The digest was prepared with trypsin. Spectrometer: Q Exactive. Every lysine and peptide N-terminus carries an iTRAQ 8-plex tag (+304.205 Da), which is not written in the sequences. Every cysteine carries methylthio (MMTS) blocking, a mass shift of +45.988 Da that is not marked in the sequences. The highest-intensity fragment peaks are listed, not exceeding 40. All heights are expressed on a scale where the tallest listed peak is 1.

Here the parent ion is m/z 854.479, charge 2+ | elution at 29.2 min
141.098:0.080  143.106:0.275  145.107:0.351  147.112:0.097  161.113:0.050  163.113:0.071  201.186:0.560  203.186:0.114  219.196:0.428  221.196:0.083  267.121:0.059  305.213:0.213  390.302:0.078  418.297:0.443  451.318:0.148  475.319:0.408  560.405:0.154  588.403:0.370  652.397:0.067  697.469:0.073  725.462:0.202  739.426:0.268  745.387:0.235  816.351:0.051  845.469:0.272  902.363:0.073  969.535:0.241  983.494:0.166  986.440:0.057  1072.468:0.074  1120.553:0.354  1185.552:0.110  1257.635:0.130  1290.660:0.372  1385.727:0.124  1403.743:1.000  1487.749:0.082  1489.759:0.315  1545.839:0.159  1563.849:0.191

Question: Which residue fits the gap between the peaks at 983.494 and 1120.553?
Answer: Gap: 137.059 | Match: histidine (H) | Residue mass: 137.059

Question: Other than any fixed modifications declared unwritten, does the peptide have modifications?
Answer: No, nothing to report.

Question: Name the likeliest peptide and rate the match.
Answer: LGIHEDSSNK
Certainty: very strong

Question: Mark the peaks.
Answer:
mz,ion
305.213,tag ion
390.302,a1
418.297,b1
451.318,y1
475.319,b2
560.405,a3
588.403,b3
652.397,y3
697.469,a4
725.462,b4
739.426,y4
845.469,p-H2O(2+)
969.535,b6
983.494,y6
1120.553,y7
1257.635,b9
1290.660,y9

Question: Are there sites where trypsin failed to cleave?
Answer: The peptide contains none.

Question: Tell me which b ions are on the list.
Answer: b1, b2, b3, b4, b6 and b9.

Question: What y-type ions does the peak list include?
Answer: y1, y3, y4, y6, y7 and y9.

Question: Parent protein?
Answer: Putative Heat shock protein Hsp90 family (Lalb_Chr20g0115331, A0A6A4NTX6, Lupinus albus), residues 418 to 427 (other genes whose proteins hold it: 5).